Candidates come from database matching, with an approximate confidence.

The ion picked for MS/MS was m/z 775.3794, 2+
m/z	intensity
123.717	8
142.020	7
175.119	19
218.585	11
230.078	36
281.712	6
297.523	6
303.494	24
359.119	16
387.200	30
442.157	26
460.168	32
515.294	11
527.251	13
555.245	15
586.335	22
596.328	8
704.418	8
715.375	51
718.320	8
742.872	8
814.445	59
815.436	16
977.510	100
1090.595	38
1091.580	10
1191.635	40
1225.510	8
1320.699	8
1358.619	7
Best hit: NDETLYVEAKPDR
Match probability: 99%
Mass error: +1.4 ppm | Bonds covered: 10 of 12 | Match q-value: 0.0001 | Organism: Drosophila melanogaster | Precursor neutral mass: 1548.744 Da | Residues whose order the peaks leave open: N1-D2, P11-D12
Peak labels:
123.717	8	unassigned
142.020	7	unassigned
175.119	19	y1
218.585	11	unassigned
230.078	36	b2
281.712	6	unassigned
297.523	6	unassigned
303.494	24	unassigned
359.119	16	b3
387.200	30	y3
442.157	26	b4-H2O
460.168	32	b4
515.294	11	y4
527.251	13	unassigned
555.245	15	b5-H2O
586.335	22	y5
596.328	8	y10++
704.418	8	unassigned
715.375	51	y6
718.320	8	unassigned
742.872	8	unassigned
814.445	59	y7
815.436	16	unassigned
977.510	100	y8
1090.595	38	y9
1091.580	10	unassigned
1191.635	40	y10
1225.510	8	unassigned
1320.699	8	y11
1358.619	7	b12-NH3

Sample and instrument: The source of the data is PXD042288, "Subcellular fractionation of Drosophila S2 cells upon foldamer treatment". Taxon: Drosophila melanogaster. Experimental condition: material: cultured cells; medium: Schneider's Drosophila medium; time: 48 h. Digestion protease: trypsin. Spectra from Q Exactive HF, fragmentation method HCD.